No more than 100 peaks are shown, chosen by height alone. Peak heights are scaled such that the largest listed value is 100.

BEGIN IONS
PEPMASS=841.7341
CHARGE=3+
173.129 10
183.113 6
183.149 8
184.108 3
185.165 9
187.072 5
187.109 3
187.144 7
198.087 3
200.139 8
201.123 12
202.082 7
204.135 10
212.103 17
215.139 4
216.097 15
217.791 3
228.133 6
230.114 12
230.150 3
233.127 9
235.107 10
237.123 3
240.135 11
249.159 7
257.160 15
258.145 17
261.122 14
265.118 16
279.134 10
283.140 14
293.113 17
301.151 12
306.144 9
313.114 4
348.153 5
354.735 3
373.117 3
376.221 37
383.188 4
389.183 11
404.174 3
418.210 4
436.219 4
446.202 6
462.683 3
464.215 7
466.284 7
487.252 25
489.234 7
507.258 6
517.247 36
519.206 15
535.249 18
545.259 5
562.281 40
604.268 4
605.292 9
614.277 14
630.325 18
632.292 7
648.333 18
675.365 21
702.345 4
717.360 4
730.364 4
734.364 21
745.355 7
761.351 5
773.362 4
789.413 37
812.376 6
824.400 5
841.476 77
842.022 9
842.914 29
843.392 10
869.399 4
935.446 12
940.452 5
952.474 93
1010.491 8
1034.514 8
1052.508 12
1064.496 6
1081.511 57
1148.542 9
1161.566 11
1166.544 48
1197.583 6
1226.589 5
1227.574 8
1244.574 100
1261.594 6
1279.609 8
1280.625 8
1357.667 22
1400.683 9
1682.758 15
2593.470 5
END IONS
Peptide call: AGTAYAISTNTDIYEYNLE(cam)TQK (confidence 0.75) / none of these (confidence 0.25)
Neutral mass: 2522.180 Da
Fragment ions: 173.129 [int(IS-CO)], 183.113 [int(IS-H2O)], 198.087 [int(TN-H2O)], 200.139 [int(NL-CO)], 201.123 [int(IS)], 212.103 [b3-H2O], 216.097 [int(TN)], 228.133 [int(NL)], 230.114 [b3], 235.107 [int(AY)], 257.160 [y2-H2O], 258.145 [y2-NH3], 265.118 [int(YE-CO)], 283.140 [b4-H2O], 293.113 [int(YE)], 301.151 [b4], 306.144 [int(AYA)], 376.221 [y3], 404.174 [int(STNT)], 436.219 [a5], 446.202 [b5-H2O], 464.215 [b5], 507.258 [a6], 517.247 [b6-H2O], 535.249 [b6], 545.259 [y4-NH3], 562.281 [y4], 614.277 [y9-NH3^2], 630.325 [b7-H2O], 648.333 [b7], 675.365 [y5], 717.360 [b8-H2O], 789.413 [y6], 935.446 [y7-NH3], 952.474 [y7], 1064.496 [y8-NH3], 1081.511 [y8], 1148.542 [b12-H2O], 1166.544 [b12], 1226.589 [y21^2], 1227.574 [y9-NH3], 1244.574 [y9], 1261.594 [b13-H2O], 1279.609 [b13], 1280.625 [b13 13C], 1357.667 [y10]

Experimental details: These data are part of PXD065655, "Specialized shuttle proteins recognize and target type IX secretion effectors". The sample is from Flavobacterium johnsoniae. Conditions of this sample: strain: CJ1827 (streptomycin-resistant derivative of ATCC 17061); material: cell lysate; medium: Casitone Yeast Extract (CYE); extract: anti-GFP co-immunoprecipitation after DSSO cross-linking. Proteins were proteolysed with trypsin. Spectrometer: Q Exactive Plus. Fragment peaks have been charge-reduced to 1+ wherever their charge could be determined.